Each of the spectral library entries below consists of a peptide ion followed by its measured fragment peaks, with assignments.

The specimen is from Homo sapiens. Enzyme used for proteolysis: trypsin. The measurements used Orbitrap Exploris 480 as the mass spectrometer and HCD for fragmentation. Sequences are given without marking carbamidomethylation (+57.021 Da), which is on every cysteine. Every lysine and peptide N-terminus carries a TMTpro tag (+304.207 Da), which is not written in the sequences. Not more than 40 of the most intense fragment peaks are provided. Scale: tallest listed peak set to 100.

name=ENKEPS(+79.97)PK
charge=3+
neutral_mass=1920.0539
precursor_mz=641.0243
Peak m/z | intensity | Ion
:--- | :--- | :---
548.3735 | 100 | y2
645.3890 | 62 | 
608.3693 | 56 | p-98^3+
555.3257 | 56 | b4^2+
614.3714 | 50 | 
833.9848 | 43 | 
638.3616 | 42 | b6-98^2+
714.4466 | 40 | y4-98
230.1703 | 38 | 
831.9807 | 35 | 
305.2145 | 31 | tag ion
833.4847 | 29 | 
843.4916 | 27 | y5-98
451.3198 | 26 | y1
1512.8511 | 25 | 
831.4803 | 25 | 
954.5237 | 22 | 
591.8646 | 21 | 
388.2876 | 20 | 
434.2568 | 19 | b1
842.9890 | 19 | 
1109.6439 | 19 | b4
953.5226 | 17 | 
1508.8379 | 17 | 
842.4869 | 17 | 
1510.8361 | 17 | 
840.9863 | 17 | 
1502.8108 | 16 | 
1514.8448 | 16 | 
1500.8131 | 15 | 
732.4589 | 15 | 
541.3293 | 15 | 
592.3156 | 15 | 
952.5150 | 15 | 
949.5057 | 14 | 
825.4813 | 13 | 
233.1803 | 13 | 
490.8044 | 12 | b3^2+
948.5092 | 11 | 
1120.6011 | 10 | 
Estimated probability: 99%

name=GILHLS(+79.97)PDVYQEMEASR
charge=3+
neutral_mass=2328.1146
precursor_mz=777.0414
Peak m/z | intensity | Ion
:--- | :--- | :---
588.4042 | 100 | b3
110.0713 | 84 | H immonium
475.3199 | 39 | b2
1324.5844 | 36 | y11
451.3202 | 34 | 
1013.4345 | 34 | y8
363.2351 | 23 | b4^2+
1112.5035 | 23 | y9
560.3284 | 21 | b8-98^2+
454.2880 | 19 | b6-98^2+
725.4633 | 18 | b4
850.3707 | 15 | y7
1506.6902 | 14 | y13-98
744.7220 | 13 | p-98^3+ M+1
864.5136 | 13 | 
593.2705 | 12 | y5
793.4744 | 12 | 
722.3149 | 12 | y6
1393.6035 | 12 | y12-98
664.4320 | 12 | 
447.3263 | 11 | a2
697.4709 | 10 | a4
175.1190 | 10 | y1
362.2365 | 10 | b1
251.1496 | 9 | internal LH
1227.5240 | 9 | y10
550.3868 | 9 | 
136.0758 | 9 | Y immonium
300.1196 | 9 | 
333.1884 | 9 | y3
965.5585 | 8 | 
120.0807 | 8 | 
595.8633 | 8 | 
282.1083 | 7 | 
560.4115 | 7 | a3
744.3834 | 7 | p-98^3+
609.3160 | 7 | b8^2+
305.2143 | 6 | tag ion
310.1029 | 6 | 
1411.6178 | 6 | 
Estimated probability: 90%